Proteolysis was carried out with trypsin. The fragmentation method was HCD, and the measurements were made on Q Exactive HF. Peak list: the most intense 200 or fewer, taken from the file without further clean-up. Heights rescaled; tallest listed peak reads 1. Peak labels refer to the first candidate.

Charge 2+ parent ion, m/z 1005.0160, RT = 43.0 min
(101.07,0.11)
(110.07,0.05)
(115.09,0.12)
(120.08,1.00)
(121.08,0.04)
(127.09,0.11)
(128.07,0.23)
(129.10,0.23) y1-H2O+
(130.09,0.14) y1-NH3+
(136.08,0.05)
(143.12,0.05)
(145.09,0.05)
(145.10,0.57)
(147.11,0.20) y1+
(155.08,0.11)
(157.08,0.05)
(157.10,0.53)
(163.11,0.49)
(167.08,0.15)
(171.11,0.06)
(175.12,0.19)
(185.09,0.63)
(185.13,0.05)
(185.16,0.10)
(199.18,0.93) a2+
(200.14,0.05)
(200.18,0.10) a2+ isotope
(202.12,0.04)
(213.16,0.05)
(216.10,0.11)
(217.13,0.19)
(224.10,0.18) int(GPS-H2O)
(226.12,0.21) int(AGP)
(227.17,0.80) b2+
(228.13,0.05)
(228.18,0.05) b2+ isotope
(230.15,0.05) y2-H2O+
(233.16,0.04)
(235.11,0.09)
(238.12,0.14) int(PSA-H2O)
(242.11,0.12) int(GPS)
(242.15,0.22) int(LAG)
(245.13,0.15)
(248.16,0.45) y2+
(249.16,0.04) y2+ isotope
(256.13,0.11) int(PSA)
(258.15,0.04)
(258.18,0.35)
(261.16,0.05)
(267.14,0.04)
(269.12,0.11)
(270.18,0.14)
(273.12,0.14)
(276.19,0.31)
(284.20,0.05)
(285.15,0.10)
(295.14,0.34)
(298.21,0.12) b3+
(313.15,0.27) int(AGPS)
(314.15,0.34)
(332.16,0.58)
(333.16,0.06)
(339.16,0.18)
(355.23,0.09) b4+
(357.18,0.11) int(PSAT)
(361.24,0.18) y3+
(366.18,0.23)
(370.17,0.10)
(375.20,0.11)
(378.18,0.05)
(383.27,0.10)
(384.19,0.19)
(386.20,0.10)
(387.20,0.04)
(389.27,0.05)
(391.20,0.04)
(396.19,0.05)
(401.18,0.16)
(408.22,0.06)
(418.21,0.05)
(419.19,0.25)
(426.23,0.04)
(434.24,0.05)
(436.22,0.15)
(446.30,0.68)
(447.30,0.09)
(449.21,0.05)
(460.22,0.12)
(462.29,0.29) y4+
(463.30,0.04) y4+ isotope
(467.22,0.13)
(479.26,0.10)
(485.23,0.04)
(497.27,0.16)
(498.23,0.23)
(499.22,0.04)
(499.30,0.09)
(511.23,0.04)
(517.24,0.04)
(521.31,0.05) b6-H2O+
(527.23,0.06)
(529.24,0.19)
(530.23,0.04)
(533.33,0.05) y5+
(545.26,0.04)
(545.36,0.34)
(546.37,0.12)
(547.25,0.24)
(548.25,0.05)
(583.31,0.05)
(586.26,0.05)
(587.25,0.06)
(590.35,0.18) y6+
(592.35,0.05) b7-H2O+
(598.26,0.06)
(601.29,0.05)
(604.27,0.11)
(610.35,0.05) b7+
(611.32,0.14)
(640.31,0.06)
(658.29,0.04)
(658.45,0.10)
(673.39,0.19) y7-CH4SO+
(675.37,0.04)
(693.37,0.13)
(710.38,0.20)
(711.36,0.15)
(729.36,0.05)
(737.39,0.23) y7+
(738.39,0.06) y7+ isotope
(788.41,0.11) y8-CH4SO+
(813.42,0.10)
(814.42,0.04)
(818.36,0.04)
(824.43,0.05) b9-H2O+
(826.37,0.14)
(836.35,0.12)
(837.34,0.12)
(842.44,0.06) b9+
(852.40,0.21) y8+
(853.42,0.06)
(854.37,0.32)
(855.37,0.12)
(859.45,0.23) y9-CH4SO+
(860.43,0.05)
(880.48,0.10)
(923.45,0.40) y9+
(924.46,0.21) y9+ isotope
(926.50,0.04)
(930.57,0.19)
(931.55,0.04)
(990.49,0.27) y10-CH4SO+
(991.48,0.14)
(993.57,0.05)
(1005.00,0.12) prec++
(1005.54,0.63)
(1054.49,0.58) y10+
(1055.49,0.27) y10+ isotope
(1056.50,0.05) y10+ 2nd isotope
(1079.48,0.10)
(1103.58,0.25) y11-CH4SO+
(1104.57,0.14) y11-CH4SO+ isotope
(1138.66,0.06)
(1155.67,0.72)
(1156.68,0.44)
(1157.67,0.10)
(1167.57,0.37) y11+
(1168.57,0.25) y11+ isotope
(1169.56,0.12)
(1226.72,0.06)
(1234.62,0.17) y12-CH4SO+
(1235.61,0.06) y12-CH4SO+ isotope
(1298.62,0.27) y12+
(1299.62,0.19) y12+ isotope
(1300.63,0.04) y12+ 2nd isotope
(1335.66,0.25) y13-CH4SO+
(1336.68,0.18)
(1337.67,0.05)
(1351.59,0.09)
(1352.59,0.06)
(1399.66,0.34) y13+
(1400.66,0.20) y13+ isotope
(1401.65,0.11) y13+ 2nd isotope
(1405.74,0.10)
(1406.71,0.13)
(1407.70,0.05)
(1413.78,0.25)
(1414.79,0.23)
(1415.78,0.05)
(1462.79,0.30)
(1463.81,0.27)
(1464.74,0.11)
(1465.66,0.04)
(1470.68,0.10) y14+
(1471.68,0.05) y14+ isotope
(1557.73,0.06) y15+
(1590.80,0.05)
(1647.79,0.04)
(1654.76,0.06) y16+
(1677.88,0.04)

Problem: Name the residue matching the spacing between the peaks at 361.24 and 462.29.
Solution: Gap of 101.05 observed, consistent with residue mass 101.05 for threonine (T).

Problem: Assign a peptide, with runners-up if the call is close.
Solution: ILAGPSATMLMADM[+15.9949]GATITK [90%]

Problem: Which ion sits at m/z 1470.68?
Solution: The ion y14+ accounts for m/z 1470.68: the last 14 residues (ATMLMADMGATITK), charge 1+.